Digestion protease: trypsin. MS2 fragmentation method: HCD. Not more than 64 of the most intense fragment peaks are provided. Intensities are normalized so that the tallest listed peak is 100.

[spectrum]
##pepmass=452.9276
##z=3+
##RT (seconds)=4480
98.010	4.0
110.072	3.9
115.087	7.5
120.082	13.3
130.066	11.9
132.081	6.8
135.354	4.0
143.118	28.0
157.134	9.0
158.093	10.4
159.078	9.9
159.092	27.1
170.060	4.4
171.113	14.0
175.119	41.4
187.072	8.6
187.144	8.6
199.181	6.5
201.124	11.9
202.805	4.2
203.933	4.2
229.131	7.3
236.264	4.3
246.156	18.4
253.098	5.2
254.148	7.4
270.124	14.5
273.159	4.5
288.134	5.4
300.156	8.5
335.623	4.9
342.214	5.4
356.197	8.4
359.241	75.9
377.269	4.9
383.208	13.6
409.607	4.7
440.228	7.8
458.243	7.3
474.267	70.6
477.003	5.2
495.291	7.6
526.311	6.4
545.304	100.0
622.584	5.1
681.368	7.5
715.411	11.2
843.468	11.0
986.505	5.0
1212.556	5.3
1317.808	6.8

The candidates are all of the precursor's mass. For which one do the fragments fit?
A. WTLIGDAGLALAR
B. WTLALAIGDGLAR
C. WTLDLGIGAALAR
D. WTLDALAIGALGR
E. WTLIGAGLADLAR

It is E, WTLIGAGLADLAR. Matched fragment ions of the b and y series: 5 for A, 4 for B, 4 for C, 2 for D and 9 for E.

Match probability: 99%
Peaks accounted for: 175.119 y1; 246.156 y2; 359.241 y3; 474.267 y4; 545.304 y5; 273.159 y5++; 715.411 y7; 843.468 y9; 288.134 b2; 158.093 y1-NH3; 229.131 y2-NH3; 342.214 y3-NH3; 270.124 b2-H2O; 383.208 b3-H2O; 681.368 b7-H2O; 143.118 int IG-CO; 159.078 int AD-CO; 171.113 int IG; 187.072 int AD; 300.156 int LAD; 159.092 imm(W)